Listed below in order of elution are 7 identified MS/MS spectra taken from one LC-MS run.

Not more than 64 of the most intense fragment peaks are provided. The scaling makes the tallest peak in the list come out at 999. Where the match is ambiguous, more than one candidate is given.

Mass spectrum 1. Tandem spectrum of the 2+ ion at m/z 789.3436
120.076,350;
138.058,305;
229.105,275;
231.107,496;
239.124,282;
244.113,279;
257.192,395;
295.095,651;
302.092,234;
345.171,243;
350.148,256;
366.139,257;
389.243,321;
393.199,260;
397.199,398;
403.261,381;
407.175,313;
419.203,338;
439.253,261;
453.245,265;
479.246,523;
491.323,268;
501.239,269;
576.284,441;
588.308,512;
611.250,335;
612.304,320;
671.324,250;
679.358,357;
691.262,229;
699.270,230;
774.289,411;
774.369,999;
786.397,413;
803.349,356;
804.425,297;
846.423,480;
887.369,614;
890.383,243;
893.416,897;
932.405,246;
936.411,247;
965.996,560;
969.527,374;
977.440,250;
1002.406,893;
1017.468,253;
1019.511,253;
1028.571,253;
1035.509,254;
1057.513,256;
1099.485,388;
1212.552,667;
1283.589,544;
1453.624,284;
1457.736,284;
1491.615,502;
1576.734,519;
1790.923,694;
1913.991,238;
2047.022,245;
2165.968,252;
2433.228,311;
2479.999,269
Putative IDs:
1. HGSEEAYIDPIAM[Oxidation]E | strong
Backbone bonds with an ion: 5 of 13
What each peak is:
120.076,350 <none>;
138.058,305 <none>;
229.105,275 <none>;
231.107,496 <none>;
239.124,282 <none>;
244.113,279 <none>;
257.192,395 <none>;
295.095,651 <y2>;
302.092,234 <none>;
345.171,243 <none>;
350.148,256 <none>;
366.139,257 <y3>;
389.243,321 <none>;
393.199,260 <none>;
397.199,398 <none>;
403.261,381 <none>;
407.175,313 <none>;
419.203,338 <none>;
439.253,261 <none>;
453.245,265 <none>;
479.246,523 <none>;
491.323,268 <none>;
501.239,269 <none>;
576.284,441 <none>;
588.308,512 <none>;
611.250,335 <b6>;
612.304,320 <none>;
671.324,250 <none>;
679.358,357 <none>;
691.262,229 <none>;
699.270,230 <none>;
774.289,411 <none>;
774.369,999 <none>;
786.397,413 <none>;
803.349,356 <none>;
804.425,297 <none>;
846.423,480 <none>;
887.369,614 <none>;
890.383,243 <none>;
893.416,897 <none>;
932.405,246 <none>;
936.411,247 <none>;
965.996,560 <none>;
969.527,374 <none>;
977.440,250 <none>;
1002.406,893 <b9>;
1017.468,253 <none>;
1019.511,253 <none>;
1028.571,253 <none>;
1035.509,254 <none>;
1057.513,256 <none>;
1099.485,388 <b10>;
1212.552,667 <b11>;
1283.589,544 <b12>;
1453.624,284 <none>;
1457.736,284 <none>;
1491.615,502 <none>;
1576.734,519 <none>;
1790.923,694 <none>;
1913.991,238 <none>;
2047.022,245 <none>;
2165.968,252 <none>;
2433.228,311 <none>;
2479.999,269 <none>

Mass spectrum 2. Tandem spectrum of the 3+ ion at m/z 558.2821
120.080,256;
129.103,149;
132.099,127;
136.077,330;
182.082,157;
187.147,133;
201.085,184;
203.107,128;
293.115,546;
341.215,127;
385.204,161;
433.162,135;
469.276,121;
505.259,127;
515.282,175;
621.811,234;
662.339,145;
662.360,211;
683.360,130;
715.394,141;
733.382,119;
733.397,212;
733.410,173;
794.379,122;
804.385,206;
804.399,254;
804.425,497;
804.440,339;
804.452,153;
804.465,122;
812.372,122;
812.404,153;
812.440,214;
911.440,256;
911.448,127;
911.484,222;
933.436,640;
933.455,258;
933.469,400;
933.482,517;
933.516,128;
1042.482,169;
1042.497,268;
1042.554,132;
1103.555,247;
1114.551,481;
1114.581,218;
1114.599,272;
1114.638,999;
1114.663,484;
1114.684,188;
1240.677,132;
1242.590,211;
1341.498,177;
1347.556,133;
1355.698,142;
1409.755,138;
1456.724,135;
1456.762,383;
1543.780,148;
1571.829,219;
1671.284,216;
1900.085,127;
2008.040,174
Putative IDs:
1. TDTITVMVENSHGLR | strong
Backbone bonds with an ion: 7 of 14
What each peak is:
120.080,256 <none>;
129.103,149 <none>;
132.099,127 <none>;
136.077,330 <none>;
182.082,157 <none>;
187.147,133 <none>;
201.085,184 <none>;
203.107,128 <none>;
293.115,546 <none>;
341.215,127 <none>;
385.204,161 <none>;
433.162,135 <none>;
469.276,121 <none>;
505.259,127 <none>;
515.282,175 <none>;
621.811,234 <y11^2>;
662.339,145 <none>;
662.360,211 <none>;
683.360,130 <y6>;
715.394,141 <none>;
733.382,119 <none>;
733.397,212 <none>;
733.410,173 <none>;
794.379,122 <y7-H2O>;
804.385,206 <none>;
804.399,254 <none>;
804.425,497 <none>;
804.440,339 <none>;
804.452,153 <none>;
804.465,122 <none>;
812.372,122 <none>;
812.404,153 <y7>;
812.440,214 <none>;
911.440,256 <none>;
911.448,127 <none>;
911.484,222 <y8>;
933.436,640 <none>;
933.455,258 <none>;
933.469,400 <none>;
933.482,517 <none>;
933.516,128 <none>;
1042.482,169 <none>;
1042.497,268 <y9>;
1042.554,132 <none>;
1103.555,247 <none>;
1114.551,481 <none>;
1114.581,218 <none>;
1114.599,272 <none>;
1114.638,999 <none>;
1114.663,484 <none>;
1114.684,188 <none>;
1240.677,132 <none>;
1242.590,211 <none>;
1341.498,177 <none>;
1347.556,133 <none>;
1355.698,142 <y12>;
1409.755,138 <none>;
1456.724,135 <none>;
1456.762,383 <y13>;
1543.780,148 <none>;
1571.829,219 <none>;
1671.284,216 <none>;
1900.085,127 <none>;
2008.040,174 <none>

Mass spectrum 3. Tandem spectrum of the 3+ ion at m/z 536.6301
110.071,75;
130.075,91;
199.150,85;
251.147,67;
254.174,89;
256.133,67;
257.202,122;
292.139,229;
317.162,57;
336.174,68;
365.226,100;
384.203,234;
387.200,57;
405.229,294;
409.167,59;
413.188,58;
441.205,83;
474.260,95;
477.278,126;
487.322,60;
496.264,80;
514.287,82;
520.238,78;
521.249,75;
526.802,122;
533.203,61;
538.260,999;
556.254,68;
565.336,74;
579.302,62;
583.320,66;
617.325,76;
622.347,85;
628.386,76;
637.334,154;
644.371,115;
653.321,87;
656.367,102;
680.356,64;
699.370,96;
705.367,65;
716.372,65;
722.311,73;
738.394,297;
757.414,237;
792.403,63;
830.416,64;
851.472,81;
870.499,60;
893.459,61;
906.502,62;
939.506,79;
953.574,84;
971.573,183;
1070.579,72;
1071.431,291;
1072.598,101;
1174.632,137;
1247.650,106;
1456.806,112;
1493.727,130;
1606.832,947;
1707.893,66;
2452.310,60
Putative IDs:
1. TPGKPYILTVPGHLD | strong
Backbone bonds with an ion: 6 of 14
What each peak is:
110.071,75 <immonium H>;
130.075,91 <none>;
199.150,85 <none>;
251.147,67 <none>;
254.174,89 <none>;
256.133,67 <b3>;
257.202,122 <none>;
292.139,229 <internal PGH>;
317.162,57 <none>;
336.174,68 <none>;
365.226,100 <none>;
384.203,234 <none>;
387.200,57 <none>;
405.229,294 <none>;
409.167,59 <none>;
413.188,58 <none>;
441.205,83 <y4>;
474.260,95 <none>;
477.278,126 <b9-H2O^2>;
487.322,60 <none>;
496.264,80 <none>;
514.287,82 <none>;
520.238,78 <none>;
521.249,75 <none>;
526.802,122 <b10-H2O^2>;
533.203,61 <none>;
538.260,999 <y5>;
556.254,68 <none>;
565.336,74 <none>;
579.302,62 <none>;
583.320,66 <none>;
617.325,76 <none>;
622.347,85 <none>;
628.386,76 <none>;
637.334,154 <y6>;
644.371,115 <none>;
653.321,87 <none>;
656.367,102 <none>;
680.356,64 <none>;
699.370,96 <none>;
705.367,65 <none>;
716.372,65 <none>;
722.311,73 <none>;
738.394,297 <none>;
757.414,237 <b7>;
792.403,63 <none>;
830.416,64 <none>;
851.472,81 <y8>;
870.499,60 <b8>;
893.459,61 <none>;
906.502,62 <none>;
939.506,79 <none>;
953.574,84 <none>;
971.573,183 <b9>;
1070.579,72 <none>;
1071.431,291 <none>;
1072.598,101 <none>;
1174.632,137 <none>;
1247.650,106 <none>;
1456.806,112 <b14-H2O>;
1493.727,130 <none>;
1606.832,947 <none>;
1707.893,66 <none>;
2452.310,60 <none>

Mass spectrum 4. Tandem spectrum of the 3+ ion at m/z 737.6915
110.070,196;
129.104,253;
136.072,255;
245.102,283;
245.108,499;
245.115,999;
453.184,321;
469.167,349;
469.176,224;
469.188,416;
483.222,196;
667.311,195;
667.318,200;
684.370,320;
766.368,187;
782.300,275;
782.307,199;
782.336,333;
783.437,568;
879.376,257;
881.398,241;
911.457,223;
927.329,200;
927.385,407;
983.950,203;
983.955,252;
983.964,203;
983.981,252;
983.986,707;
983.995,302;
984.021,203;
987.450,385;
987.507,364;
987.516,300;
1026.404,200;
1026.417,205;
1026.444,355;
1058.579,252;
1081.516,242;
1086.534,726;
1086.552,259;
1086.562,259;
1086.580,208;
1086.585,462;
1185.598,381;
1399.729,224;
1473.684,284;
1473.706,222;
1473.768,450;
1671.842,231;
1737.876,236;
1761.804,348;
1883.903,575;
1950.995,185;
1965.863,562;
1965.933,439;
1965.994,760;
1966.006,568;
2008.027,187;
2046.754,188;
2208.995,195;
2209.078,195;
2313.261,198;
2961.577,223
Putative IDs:
1. ISRTPEVTCVVVDVSHEDPE | strong
Backbone bonds with an ion: 8 of 19
What each peak is:
110.070,196 <immonium H>;
129.104,253 <none>;
136.072,255 <none>;
245.102,283 <none>;
245.108,499 <none>;
245.115,999 <y2>;
453.184,321 <none>;
469.167,349 <none>;
469.176,224 <none>;
469.188,416 <none>;
483.222,196 <none>;
667.311,195 <none>;
667.318,200 <none>;
684.370,320 <b6>;
766.368,187 <none>;
782.300,275 <none>;
782.307,199 <none>;
782.336,333 <none>;
783.437,568 <b7>;
879.376,257 <none>;
881.398,241 <none>;
911.457,223 <none>;
927.329,200 <none>;
927.385,407 <y8>;
983.950,203 <none>;
983.955,252 <none>;
983.964,203 <none>;
983.981,252 <b18^2>;
983.986,707 <none>;
983.995,302 <none>;
984.021,203 <none>;
987.450,385 <none>;
987.507,364 <b9>;
987.516,300 <none>;
1026.404,200 <none>;
1026.417,205 <none>;
1026.444,355 <y9>;
1058.579,252 <none>;
1081.516,242 <none>;
1086.534,726 <none>;
1086.552,259 <none>;
1086.562,259 <b10>;
1086.580,208 <none>;
1086.585,462 <none>;
1185.598,381 <none>;
1399.729,224 <b13>;
1473.684,284 <none>;
1473.706,222 <none>;
1473.768,450 <none>;
1671.842,231 <none>;
1737.876,236 <none>;
1761.804,348 <none>;
1883.903,575 <none>;
1950.995,185 <none>;
1965.863,562 <none>;
1965.933,439 <none>;
1965.994,760 <none>;
1966.006,568 <none>;
2008.027,187 <none>;
2046.754,188 <none>;
2208.995,195 <none>;
2209.078,195 <none>;
2313.261,198 <none>;
2961.577,223 <none>

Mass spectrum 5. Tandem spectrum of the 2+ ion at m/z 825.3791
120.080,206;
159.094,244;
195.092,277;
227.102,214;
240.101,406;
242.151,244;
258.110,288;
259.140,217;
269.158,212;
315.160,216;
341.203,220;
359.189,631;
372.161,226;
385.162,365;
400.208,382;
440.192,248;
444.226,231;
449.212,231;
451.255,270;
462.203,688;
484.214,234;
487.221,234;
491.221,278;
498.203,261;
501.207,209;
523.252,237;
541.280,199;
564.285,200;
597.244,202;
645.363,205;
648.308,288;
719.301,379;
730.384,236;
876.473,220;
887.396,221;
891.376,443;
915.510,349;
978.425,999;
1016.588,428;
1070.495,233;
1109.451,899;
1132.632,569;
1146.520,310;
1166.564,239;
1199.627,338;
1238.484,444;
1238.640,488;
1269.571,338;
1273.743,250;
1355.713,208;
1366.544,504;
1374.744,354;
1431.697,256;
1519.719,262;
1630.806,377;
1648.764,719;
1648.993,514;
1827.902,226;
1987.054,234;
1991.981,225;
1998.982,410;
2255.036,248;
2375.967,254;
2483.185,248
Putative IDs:
1. GLIQEMSGDASVCPDK | very strong
Backbone bonds with an ion: 8 of 15
What each peak is:
120.080,206 <none>;
159.094,244 <none>;
195.092,277 <none>;
227.102,214 <none>;
240.101,406 <none>;
242.151,244 <none>;
258.110,288 <none>;
259.140,217 <none>;
269.158,212 <none>;
315.160,216 <none>;
341.203,220 <none>;
359.189,631 <y3>;
372.161,226 <none>;
385.162,365 <none>;
400.208,382 <none>;
440.192,248 <none>;
444.226,231 <none>;
449.212,231 <none>;
451.255,270 <none>;
462.203,688 <y4>;
484.214,234 <none>;
487.221,234 <none>;
491.221,278 <none>;
498.203,261 <none>;
501.207,209 <none>;
523.252,237 <none>;
541.280,199 <none>;
564.285,200 <none>;
597.244,202 <none>;
645.363,205 <none>;
648.308,288 <y6>;
719.301,379 <none>;
730.384,236 <none>;
876.473,220 <none>;
887.396,221 <none>;
891.376,443 <y9>;
915.510,349 <none>;
978.425,999 <y10>;
1016.588,428 <none>;
1070.495,233 <none>;
1109.451,899 <y11>;
1132.632,569 <none>;
1146.520,310 <none>;
1166.564,239 <none>;
1199.627,338 <none>;
1238.484,444 <y12>;
1238.640,488 <none>;
1269.571,338 <none>;
1273.743,250 <none>;
1355.713,208 <none>;
1366.544,504 <y13>;
1374.744,354 <none>;
1431.697,256 <none>;
1519.719,262 <none>;
1630.806,377 <none>;
1648.764,719 <none>;
1648.993,514 <none>;
1827.902,226 <none>;
1987.054,234 <none>;
1991.981,225 <none>;
1998.982,410 <none>;
2255.036,248 <none>;
2375.967,254 <none>;
2483.185,248 <none>

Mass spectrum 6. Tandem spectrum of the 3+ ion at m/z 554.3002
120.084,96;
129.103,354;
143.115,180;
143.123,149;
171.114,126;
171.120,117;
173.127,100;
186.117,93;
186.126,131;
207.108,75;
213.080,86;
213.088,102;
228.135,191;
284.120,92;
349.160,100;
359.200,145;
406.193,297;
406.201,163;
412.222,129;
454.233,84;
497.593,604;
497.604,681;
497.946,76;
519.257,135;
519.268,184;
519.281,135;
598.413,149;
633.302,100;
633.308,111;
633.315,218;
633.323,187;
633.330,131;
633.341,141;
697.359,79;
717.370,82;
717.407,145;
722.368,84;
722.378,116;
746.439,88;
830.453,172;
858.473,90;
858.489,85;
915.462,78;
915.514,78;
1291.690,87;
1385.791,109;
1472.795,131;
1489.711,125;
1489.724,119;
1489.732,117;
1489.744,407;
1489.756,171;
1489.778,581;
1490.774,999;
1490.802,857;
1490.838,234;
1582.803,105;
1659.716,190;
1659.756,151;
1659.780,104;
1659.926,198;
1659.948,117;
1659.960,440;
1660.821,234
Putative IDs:
1. VAPDAKSFVLNLGKDS | strong
Backbone bonds with an ion: 6 of 15
What each peak is:
120.084,96 <none>;
129.103,354 <none>;
143.115,180 <none>;
143.123,149 <none>;
171.114,126 <b2>;
171.120,117 <none>;
173.127,100 <none>;
186.117,93 <none>;
186.126,131 <none>;
207.108,75 <none>;
213.080,86 <none>;
213.088,102 <none>;
228.135,191 <none>;
284.120,92 <none>;
349.160,100 <none>;
359.200,145 <none>;
406.193,297 <y4>;
406.201,163 <none>;
412.222,129 <none>;
454.233,84 <b5>;
497.593,604 <none>;
497.604,681 <y14^3>;
497.946,76 <none>;
519.257,135 <none>;
519.268,184 <none>;
519.281,135 <y5>;
598.413,149 <none>;
633.302,100 <none>;
633.308,111 <none>;
633.315,218 <none>;
633.323,187 <y6>;
633.330,131 <none>;
633.341,141 <none>;
697.359,79 <y13^2>;
717.370,82 <none>;
717.407,145 <none>;
722.368,84 <none>;
722.378,116 <none>;
746.439,88 <none>;
830.453,172 <none>;
858.473,90 <none>;
858.489,85 <none>;
915.462,78 <none>;
915.514,78 <none>;
1291.690,87 <none>;
1385.791,109 <none>;
1472.795,131 <y14-H2O>;
1489.711,125 <none>;
1489.724,119 <none>;
1489.732,117 <none>;
1489.744,407 <none>;
1489.756,171 <none>;
1489.778,581 <none>;
1490.774,999 <y14>;
1490.802,857 <none>;
1490.838,234 <none>;
1582.803,105 <none>;
1659.716,190 <none>;
1659.756,151 <none>;
1659.780,104 <none>;
1659.926,198 <none>;
1659.948,117 <none>;
1659.960,440 <none>;
1660.821,234 <none>

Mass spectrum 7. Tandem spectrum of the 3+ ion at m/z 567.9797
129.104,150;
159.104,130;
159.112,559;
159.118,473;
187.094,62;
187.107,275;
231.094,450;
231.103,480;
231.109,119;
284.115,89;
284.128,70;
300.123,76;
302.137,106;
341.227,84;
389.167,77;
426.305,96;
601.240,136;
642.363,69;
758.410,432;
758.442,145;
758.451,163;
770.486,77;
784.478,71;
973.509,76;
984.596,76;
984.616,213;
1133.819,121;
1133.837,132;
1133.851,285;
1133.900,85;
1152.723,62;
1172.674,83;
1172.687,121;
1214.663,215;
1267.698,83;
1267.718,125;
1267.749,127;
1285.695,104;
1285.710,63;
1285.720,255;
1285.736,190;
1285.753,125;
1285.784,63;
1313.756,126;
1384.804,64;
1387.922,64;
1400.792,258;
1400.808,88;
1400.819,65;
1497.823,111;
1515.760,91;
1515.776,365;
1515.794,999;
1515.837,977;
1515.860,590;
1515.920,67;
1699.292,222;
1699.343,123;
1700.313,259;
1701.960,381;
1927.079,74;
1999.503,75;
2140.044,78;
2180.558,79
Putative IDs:
1. SVDSVTSEIKLAKLPD | strong
Backbone bonds with an ion: 5 of 15
What each peak is:
129.104,150 <none>;
159.104,130 <none>;
159.112,559 <a2>;
159.118,473 <none>;
187.094,62 <none>;
187.107,275 <b2>;
231.094,450 <y2>;
231.103,480 <none>;
231.109,119 <none>;
284.115,89 <none>;
284.128,70 <b3-H2O>;
300.123,76 <none>;
302.137,106 <b3>;
341.227,84 <none>;
389.167,77 <b4>;
426.305,96 <internal IKLA>;
601.240,136 <none>;
642.363,69 <none>;
758.410,432 <y14^2>;
758.442,145 <none>;
758.451,163 <none>;
770.486,77 <none>;
784.478,71 <y7>;
973.509,76 <none>;
984.596,76 <none>;
984.616,213 <none>;
1133.819,121 <none>;
1133.837,132 <none>;
1133.851,285 <none>;
1133.900,85 <none>;
1152.723,62 <none>;
1172.674,83 <none>;
1172.687,121 <none>;
1214.663,215 <none>;
1267.698,83 <none>;
1267.718,125 <none>;
1267.749,127 <none>;
1285.695,104 <none>;
1285.710,63 <none>;
1285.720,255 <none>;
1285.736,190 <none>;
1285.753,125 <none>;
1285.784,63 <none>;
1313.756,126 <y12>;
1384.804,64 <none>;
1387.922,64 <none>;
1400.792,258 <y13>;
1400.808,88 <none>;
1400.819,65 <none>;
1497.823,111 <y14-H2O>;
1515.760,91 <none>;
1515.776,365 <none>;
1515.794,999 <none>;
1515.837,977 <y14>;
1515.860,590 <none>;
1515.920,67 <none>;
1699.292,222 <none>;
1699.343,123 <none>;
1700.313,259 <none>;
1701.960,381 <none>;
1927.079,74 <none>;
1999.503,75 <none>;
2140.044,78 <none>;
2180.558,79 <none>

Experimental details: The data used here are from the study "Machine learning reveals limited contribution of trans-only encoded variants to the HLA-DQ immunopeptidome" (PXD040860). Biological source: Homo sapiens. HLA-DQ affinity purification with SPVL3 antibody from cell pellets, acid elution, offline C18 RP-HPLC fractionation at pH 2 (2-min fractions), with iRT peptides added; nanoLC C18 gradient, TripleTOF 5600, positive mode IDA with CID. Sample details: run type: fraction series; strain: IHW09052; material: HLA-homozygous B lymphoblastoid cells; medium: RPMI with 15% fetal bovine serum and sodium pyruvate; extract: HLA-DQ-bound peptides (SPVL3 antibody affinity eluate); fraction: RP-HPLC fraction 22. Digestion enzyme: none used. Acquisition was done on TripleTOF 5600.